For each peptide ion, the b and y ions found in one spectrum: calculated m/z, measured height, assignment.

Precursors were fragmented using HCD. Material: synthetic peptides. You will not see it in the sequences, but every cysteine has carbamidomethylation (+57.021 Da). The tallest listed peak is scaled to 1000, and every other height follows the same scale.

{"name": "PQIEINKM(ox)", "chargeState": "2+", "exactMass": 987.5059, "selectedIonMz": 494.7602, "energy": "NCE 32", "ions": {"166.05": [500, "y1"],"226.12": [1000, "b2"],"294.15": [210, "y2"],"339.20": [190, "b3"],"408.19": [210, "y3"],"446.23": [20, "y7(2+)"],"468.25": [210, "b4"],"521.28": [140, "y4"],"581.33": [90, "b5"],"650.32": [160, "y5"],"763.40": [260, "y6"],"891.46": [60, "y7"]}}

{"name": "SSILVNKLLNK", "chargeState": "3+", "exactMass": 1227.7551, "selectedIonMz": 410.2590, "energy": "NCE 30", "ions": {"147.11": [350, "y1"],"175.07": [500, "b2"],"261.16": [400, "y2"],"288.16": [110, "b3"],"365.23": [260, "y6(2+)"],"374.24": [360, "y3"],"401.24": [20, "b4"],"414.77": [670, "y7(2+)"],"471.31": [960, "y8(2+)"],"487.32": [450, "y4"],"500.31": [20, "b5"],"527.85": [340, "y9(2+)"],"571.37": [170, "y10(2+)"],"615.42": [300, "y5"],"729.46": [1000, "y6"],"828.53": [870, "y7"],"941.61": [400, "y8"]}}

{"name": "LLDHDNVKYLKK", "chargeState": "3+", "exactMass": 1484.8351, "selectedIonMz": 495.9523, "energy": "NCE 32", "ions": {"147.11": [290, "y1"],"227.18": [80, "b2"],"240.13": [30, "b4(2+)"],"275.21": [210, "y2"],"342.20": [30, "b3"],"388.29": [100, "y3"],"389.76": [20, "y6(2+)"],"446.78": [60, "y7(2+)"],"468.25": [30, "b8(2+)"],"504.30": [30, "y8(2+)"],"551.36": [190, "y4"],"572.83": [640, "y9(2+)"],"594.29": [170, "b5"],"630.34": [940, "y10(2+)"],"670.37": [30, "b11(2+)"],"686.88": [1000, "y11(2+)"],"807.40": [50, "b7"],"892.56": [120, "y7"],"935.49": [40, "b8"],"1007.59": [260, "y8"],"1098.56": [110, "b9"]}}

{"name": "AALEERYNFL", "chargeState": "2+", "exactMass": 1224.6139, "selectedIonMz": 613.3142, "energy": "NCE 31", "ions": {"132.10": [230, "y1"],"143.08": [400, "b2"],"256.17": [260, "b3"],"279.17": [490, "y2"],"335.68": [20, "b6(2+)"],"385.21": [60, "b4"],"393.21": [20, "y3"],"417.21": [10, "b7(2+)"],"474.23": [110, "b8(2+)"],"542.28": [50, "y8(2+)"],"547.77": [90, "b9(2+)"],"670.35": [130, "b6"],"712.38": [170, "y5"],"833.42": [150, "b7"],"841.42": [630, "y6"],"947.46": [890, "b8"],"970.46": [1000, "y7"],"1083.55": [560, "y8"],"1094.53": [220, "b9"],"1154.58": [70, "y9"]}}

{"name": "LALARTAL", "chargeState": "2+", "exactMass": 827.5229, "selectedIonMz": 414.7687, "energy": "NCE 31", "ions": {"132.10": [40, "y1"],"185.13": [270, "b2"],"298.21": [10, "b3"],"322.71": [20, "y6(2+)"],"460.29": [70, "y4"],"531.32": [460, "y5"],"626.40": [30, "b6"],"644.41": [1000, "y6"],"697.44": [30, "b7"],"715.45": [690, "y7"]}}

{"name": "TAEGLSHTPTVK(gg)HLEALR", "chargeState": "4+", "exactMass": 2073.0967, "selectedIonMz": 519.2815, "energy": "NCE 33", "ions": {"173.09": [850, "b2"],"175.12": [180, "y1"],"288.20": [40, "y2"],"302.13": [40, "b3"],"359.24": [150, "y3"],"369.72": [230, "y6(2+)"],"426.58": [60, "y10(3+)"],"460.26": [20, "y11(3+)"],"488.28": [360, "y4"],"490.79": [260, "y7(2+)"],"505.95": [90, "y12(3+)"],"529.61": [70, "b14(3+)"],"534.96": [210, "y13(3+)"],"540.32": [150, "y8(2+)"],"572.66": [60, "y14(3+)"],"590.84": [120, "y9(2+)"],"591.66": [550, "y15(3+)"],"601.37": [560, "y5"],"634.68": [840, "y16(3+)"],"639.37": [1000, "y10(2+)"],"658.36": [430, "y17(3+)"],"689.89": [460, "y11(2+)"],"696.33": [60, "b7"],"738.43": [520, "y6"],"758.42": [150, "y12(2+)"],"801.94": [160, "y13(2+)"],"886.99": [70, "y15(2+)"],"980.56": [140, "y7"],"1079.63": [30, "y8"],"1180.68": [30, "y9"],"1277.73": [100, "y10"]}}

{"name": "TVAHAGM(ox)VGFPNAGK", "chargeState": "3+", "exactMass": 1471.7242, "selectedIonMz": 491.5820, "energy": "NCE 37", "ions": {"147.11": [90, "y1"],"201.12": [130, "b2"],"204.13": [170, "y2"],"243.64": [120, "y5(2+)"],"269.14": [50, "b6(2+)"],"275.17": [340, "y3"],"342.66": [110, "b7(2+)"],"389.21": [220, "y4"],"392.19": [40, "b8(2+)"],"409.22": [80, "b4"],"480.26": [80, "b5"],"486.27": [1000, "y5"],"537.28": [290, "b6"],"601.29": [20, "y12(2+)"],"633.34": [140, "y6"],"684.31": [360, "b7"],"690.36": [170, "y7"],"783.38": [30, "b8"],"789.43": [40, "y8"],"840.40": [90, "b9"],"993.48": [20, "y10"],"1064.52": [20, "y11"]}}

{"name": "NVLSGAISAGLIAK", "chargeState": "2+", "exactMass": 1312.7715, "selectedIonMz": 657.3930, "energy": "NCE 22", "ions": {"147.11": [80, "y1"],"214.12": [850, "b2"],"218.15": [100, "y2"],"327.20": [490, "b3"],"331.23": [60, "y3"],"414.23": [210, "b4"],"444.32": [30, "y4"],"471.26": [30, "b5"],"494.30": [50, "y11(2+)"],"501.34": [90, "y5"],"542.29": [160, "b6"],"550.84": [270, "y12(2+)"],"572.38": [90, "y6"],"600.37": [50, "y13(2+)"],"655.38": [120, "b7"],"659.41": [350, "y7"],"742.41": [40, "b8"],"772.49": [260, "y8"],"813.45": [30, "b9"],"843.53": [110, "y9"],"870.47": [30, "b10"],"900.55": [440, "y10"],"983.55": [30, "b11"],"987.58": [1000, "y11"],"1096.64": [30, "b12"],"1100.67": [800, "y12"]}}

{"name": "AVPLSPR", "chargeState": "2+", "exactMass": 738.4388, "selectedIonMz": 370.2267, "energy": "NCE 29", "ions": {"171.11": [140, "b2"],"175.12": [100, "y1"],"272.17": [110, "y2"],"285.17": [1000, "y5(2+)"],"359.20": [860, "y3"],"472.29": [850, "y4"],"569.34": [1000, "y5"]}}

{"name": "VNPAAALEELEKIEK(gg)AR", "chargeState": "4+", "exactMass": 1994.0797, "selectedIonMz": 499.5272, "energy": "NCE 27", "ions": {"175.12": [20, "y1"],"214.12": [230, "b2"],"246.16": [20, "y2"],"311.17": [80, "b3"],"365.71": [20, "y5(2+)"],"367.55": [40, "y8(3+)"],"382.21": [20, "b4"],"429.76": [110, "y6(2+)"],"453.25": [80, "b5"],"453.58": [10, "y10(3+)"],"488.29": [50, "y3"],"491.28": [40, "y11(3+)"],"494.28": [200, "y7(2+)"],"514.95": [10, "y12(3+)"],"524.28": [320, "b6"],"538.63": [10, "y13(3+)"],"550.82": [370, "y8(2+)"],"594.66": [1000, "y15(3+)"],"615.35": [640, "y9(2+)"],"617.34": [110, "y4"],"632.68": [30, "y16(3+)"],"637.37": [100, "b7"],"679.87": [600, "y10(2+)"],"730.42": [110, "y5"],"736.41": [150, "y11(2+)"],"766.41": [30, "b8"],"771.93": [110, "y12(2+)"],"807.45": [250, "y13(2+)"],"842.97": [140, "y14(2+)"],"858.52": [40, "y6"],"895.45": [20, "b9"],"987.56": [20, "y7"]}}

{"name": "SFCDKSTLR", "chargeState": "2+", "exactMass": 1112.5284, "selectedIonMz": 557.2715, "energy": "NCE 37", "ions": {"175.12": [440, "y1"],"235.11": [200, "b2"],"288.20": [80, "y2"],"302.69": [60, "y5(2+)"],"360.21": [30, "y6(2+)"],"389.25": [110, "y3"],"395.14": [50, "b3"],"440.22": [500, "y7(2+)"],"476.28": [610, "y4"],"513.76": [200, "y8(2+)"],"604.38": [650, "y5"],"719.40": [580, "y6"],"879.44": [1000, "y7"],"1026.50": [30, "y8"]}}

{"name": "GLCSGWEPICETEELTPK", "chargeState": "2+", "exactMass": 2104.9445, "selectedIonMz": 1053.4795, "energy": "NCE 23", "ions": {"244.17": [260, "y2"],"331.14": [120, "b3"],"345.21": [200, "y3"],"418.18": [50, "b4"],"458.30": [30, "y4"],"475.20": [70, "b5"],"587.34": [30, "y5"],"658.82": [30, "y11(2+)"],"661.28": [250, "b6"],"716.38": [20, "y6"],"790.32": [610, "b7"],"817.43": [40, "y7"],"888.41": [90, "y15(2+)"],"946.47": [40, "y8"],"968.43": [210, "y16(2+)"],"1000.46": [100, "b9"],"1106.50": [130, "y9"],"1160.49": [10, "b10"],"1219.59": [10, "y10"],"1316.64": [1000, "y11"],"1445.68": [250, "y12"],"1631.76": [40, "y13"],"1688.78": [30, "y14"],"1775.82": [30, "y15"],"1862.79": [10, "b16"]}}

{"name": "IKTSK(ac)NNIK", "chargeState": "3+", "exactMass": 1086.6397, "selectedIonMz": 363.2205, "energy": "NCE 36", "ions": {"147.11": [1000, "y1"],"242.19": [290, "b2"],"260.20": [240, "y2"],"374.24": [130, "y3"],"488.28": [340, "y4"],"658.39": [70, "y5"],"745.42": [190, "y6"],"846.47": [180, "y7"]}}